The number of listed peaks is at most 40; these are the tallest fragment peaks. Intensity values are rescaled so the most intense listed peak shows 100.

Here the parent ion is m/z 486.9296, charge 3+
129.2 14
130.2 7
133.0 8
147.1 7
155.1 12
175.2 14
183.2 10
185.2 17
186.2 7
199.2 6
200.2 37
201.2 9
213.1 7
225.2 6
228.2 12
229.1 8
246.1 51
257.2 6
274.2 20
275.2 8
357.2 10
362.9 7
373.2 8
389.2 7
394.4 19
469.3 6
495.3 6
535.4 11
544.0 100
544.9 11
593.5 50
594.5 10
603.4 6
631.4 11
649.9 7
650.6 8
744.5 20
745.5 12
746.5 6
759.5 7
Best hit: C(cam)LVPSDRIELTR (confidence 0.99)
Elemental formula: C61H107N19O20S | Theoretical neutral mass: 1457.7660 Da | Bonds covered: 8 of 11 | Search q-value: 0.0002
What each peak is: {"a1": 133.0, "y1": 175.2, "a2": 246.1, "b2": 274.2, "b3": 373.2, "y3": 389.2, "y6++": 394.4, "y8++": 495.3, "y9++": 544.0, "y10++": 593.5, "y5": 631.4, "y11++": 649.9}

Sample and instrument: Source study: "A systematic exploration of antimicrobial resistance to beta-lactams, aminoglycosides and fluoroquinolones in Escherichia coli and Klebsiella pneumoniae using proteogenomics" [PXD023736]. The sample originates from Escherichia coli. Sample details: material: cell pellet; medium: Mueller-Hinton II broth; time: overnight culture. Digestion: trypsin. MS2 spectra: HCD, acquired on Orbitrap Fusion Lumos. The fragment scans are low resolution (about ±0.5 m/z).